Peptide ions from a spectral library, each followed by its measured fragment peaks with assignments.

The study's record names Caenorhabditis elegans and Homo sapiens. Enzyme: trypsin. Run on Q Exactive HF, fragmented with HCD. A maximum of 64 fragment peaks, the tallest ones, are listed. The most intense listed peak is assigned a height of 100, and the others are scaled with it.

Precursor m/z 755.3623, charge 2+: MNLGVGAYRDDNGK
104.053=43 = immonium M
110.071=17
120.081=16
129.102=35 = y1-H2O
130.086=15 = y1-NH3
132.080=9
136.076=10 = immonium Y
147.112=26 = y1
158.092=11
171.113=18
175.119=65
187.071=64
187.089=9
187.108=14 = y2-NH3
200.138=9
201.069=15
201.123=17
204.133=11 = y2
225.159=10
228.134=12 = internal VGA
229.064=15 = b2-NH3
244.165=21
246.090=100 = b2
246.122=25
270.181=35 = internal LGV
274.120=27
283.142=10
285.155=14 = internal NLG
303.646=27
311.140=14
318.177=23 = y3
321.155=33
359.175=12 = b3
360.236=10
369.139=49
371.176=8
399.169=13 = b4-NH3
400.266=11
416.194=18 = b4
440.209=9
459.303=14
468.222=46
537.325=11
551.249=19
567.284=10
569.255=17
608.363=28
698.333=8
701.427=8
723.386=19
737.389=14
794.426=29
867.383=14 = y7
938.442=10 = y8
941.494=22
977.448=8 = y9-H2O
978.435=13 = y9-NH3
995.453=69 = y9
1042.548=42
1094.525=19 = y10
1134.529=12 = y11-NH3
1151.540=38 = y11
1192.547=12 = b11
1264.624=12 = y12
Posterior probability: 99%

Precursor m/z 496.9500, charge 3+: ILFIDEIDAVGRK
110.071=24
120.081=100 = immonium F
120.090=7
129.102=20 = y1-H2O
130.086=13 = y1-NH3
140.356=6
147.113=14 = y1
150.709=6
183.149=9
199.180=63 = a2
209.092=9
211.143=8
214.260=6
223.377=7
226.118=6
227.175=19 = b2
229.119=9 = internal ID
233.165=58 = internal LF-CO
245.076=14 = internal DE
247.111=51
260.197=10
261.160=25 = internal LF
301.228=6
303.656=14
358.160=11 = internal IDE
360.236=18 = y3
373.186=12
376.188=9 = internal FID
443.259=9
459.303=14 = y4
470.239=10
480.754=6
505.232=8 = internal FIDE
530.340=21 = y5
583.324=12
634.330=8
645.365=27 = y6
747.415=14
758.450=14 = y7
857.639=6
1002.522=34 = y9
1165.059=7
Posterior probability: 99%

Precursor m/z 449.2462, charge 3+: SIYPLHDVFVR
105.066=3
110.071=20 = immonium H
110.079=1
110.624=1
119.049=2
120.081=4 = immonium F
128.107=12
130.087=1
136.076=38 = immonium Y
136.088=2
147.113=1
156.077=1
158.092=2 = y1-NH3
173.128=100 = a2
173.164=1
175.119=10 = y1
183.149=11 = internal PL-CO
201.123=10 = b2
211.144=3 = internal PL
221.289=1
221.311=1
228.170=1
233.128=8 = internal YP-CO
234.126=2
247.143=1 = internal VF
249.160=2
251.150=2 = internal LH
253.093=4 = internal HD
261.123=7 = internal YP
303.652=5
320.361=1
345.919=1
348.202=2 = internal PLH
356.197=3 = b6^2
363.024=2
386.710=4 = y6^2
421.257=3 = y3
463.231=1 = internal PLHD
491.773=2 = y8^2
520.323=12 = y4
598.299=1
635.350=16 = y5
772.408=17 = y6
885.494=10 = y7
982.548=3 = y8
Posterior probability: 99%